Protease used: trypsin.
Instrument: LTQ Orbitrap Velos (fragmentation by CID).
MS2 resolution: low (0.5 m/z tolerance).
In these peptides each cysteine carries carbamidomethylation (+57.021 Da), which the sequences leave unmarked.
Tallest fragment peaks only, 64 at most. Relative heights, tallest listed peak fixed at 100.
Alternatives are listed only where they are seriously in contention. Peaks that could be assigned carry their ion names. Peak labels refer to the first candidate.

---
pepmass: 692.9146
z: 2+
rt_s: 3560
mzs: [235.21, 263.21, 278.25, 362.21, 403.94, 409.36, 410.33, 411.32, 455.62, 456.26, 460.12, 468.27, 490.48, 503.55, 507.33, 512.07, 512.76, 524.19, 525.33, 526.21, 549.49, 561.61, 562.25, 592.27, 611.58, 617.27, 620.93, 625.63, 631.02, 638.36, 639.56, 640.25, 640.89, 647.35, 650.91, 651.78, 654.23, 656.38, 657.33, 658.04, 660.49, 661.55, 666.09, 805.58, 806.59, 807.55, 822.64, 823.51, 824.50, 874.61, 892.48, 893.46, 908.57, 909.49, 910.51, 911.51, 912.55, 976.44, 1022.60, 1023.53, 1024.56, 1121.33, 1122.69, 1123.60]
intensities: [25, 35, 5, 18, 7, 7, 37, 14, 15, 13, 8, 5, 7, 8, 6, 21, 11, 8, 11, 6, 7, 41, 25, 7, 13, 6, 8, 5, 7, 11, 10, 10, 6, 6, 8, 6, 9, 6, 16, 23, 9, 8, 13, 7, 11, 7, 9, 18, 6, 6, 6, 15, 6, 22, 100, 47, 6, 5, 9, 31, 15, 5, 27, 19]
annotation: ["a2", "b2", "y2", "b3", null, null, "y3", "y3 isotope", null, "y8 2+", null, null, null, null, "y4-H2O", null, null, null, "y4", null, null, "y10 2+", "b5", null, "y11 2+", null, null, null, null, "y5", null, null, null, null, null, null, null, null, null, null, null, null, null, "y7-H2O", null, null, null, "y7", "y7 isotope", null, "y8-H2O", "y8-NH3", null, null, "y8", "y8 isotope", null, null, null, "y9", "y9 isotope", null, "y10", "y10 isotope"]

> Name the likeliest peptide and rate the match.
YVVISQGLDK(+4)PR(+6)
Confidence: almost certain

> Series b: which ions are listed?
b2, b3 and b5.

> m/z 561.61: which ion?
The m/z 561.61 peak is y10 2+, meaning the last 10 residues (VISQGLDKPR), charge 2+.